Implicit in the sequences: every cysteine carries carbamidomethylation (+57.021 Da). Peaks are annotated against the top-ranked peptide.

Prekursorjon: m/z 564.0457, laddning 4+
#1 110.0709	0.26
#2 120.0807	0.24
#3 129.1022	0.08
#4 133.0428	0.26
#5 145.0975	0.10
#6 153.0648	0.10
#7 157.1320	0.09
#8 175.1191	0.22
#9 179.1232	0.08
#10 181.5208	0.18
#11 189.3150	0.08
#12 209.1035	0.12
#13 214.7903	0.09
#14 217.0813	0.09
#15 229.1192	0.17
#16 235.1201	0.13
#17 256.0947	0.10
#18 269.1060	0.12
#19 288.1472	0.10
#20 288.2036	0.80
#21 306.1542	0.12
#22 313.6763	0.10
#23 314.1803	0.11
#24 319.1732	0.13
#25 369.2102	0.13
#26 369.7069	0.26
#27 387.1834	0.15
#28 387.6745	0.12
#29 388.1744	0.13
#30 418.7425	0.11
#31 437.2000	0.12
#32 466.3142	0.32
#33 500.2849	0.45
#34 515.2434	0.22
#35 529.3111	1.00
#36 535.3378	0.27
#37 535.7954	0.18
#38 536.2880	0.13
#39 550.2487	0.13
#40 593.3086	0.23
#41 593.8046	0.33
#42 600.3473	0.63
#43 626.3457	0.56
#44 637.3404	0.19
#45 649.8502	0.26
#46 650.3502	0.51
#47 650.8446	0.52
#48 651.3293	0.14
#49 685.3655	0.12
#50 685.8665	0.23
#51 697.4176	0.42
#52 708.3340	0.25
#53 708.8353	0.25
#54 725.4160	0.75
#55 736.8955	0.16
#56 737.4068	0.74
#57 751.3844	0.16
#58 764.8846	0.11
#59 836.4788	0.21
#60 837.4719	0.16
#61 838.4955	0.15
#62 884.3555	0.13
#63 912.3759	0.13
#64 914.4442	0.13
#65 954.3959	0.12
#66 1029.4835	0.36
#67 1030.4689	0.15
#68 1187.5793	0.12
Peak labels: 110.0709 imm H, 133.0428 imm C(cam), 175.1191 y1, 288.2036 y2, 313.6763 b5^2, 319.1732 y5^2, 466.3142 b4, 500.2849 y4, 515.2434 y8^2, 626.3457 b5, 637.3404 y5, 697.4176 a6, 708.3340 y12^2, 708.8353 y12^2 13C, 725.4160 b6, 751.3844 y6, 764.8846 y13^2, 838.4955 b7, 914.4442 y7, 1029.4835 y8
Peptide matches:
- RPLVCVLDTGIDYNHPDLR (prob. 0.90)
Formula: C98H157N29O30S
Theoretical neutral mass: 2252.1372 Da
Precursor error: +7.3 ppm
Cleavages seen: 11 of 18
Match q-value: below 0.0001
Measured neutral mass: 2252.154 Da

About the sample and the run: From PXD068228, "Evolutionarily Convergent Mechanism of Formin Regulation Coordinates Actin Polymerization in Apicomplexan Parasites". The sample under study is from Toxoplasma gondii ME49. Sample details: strain: ME49; extract: in-gel tryptic digest. Digest: trypsin. Recorded on Orbitrap Eclipse.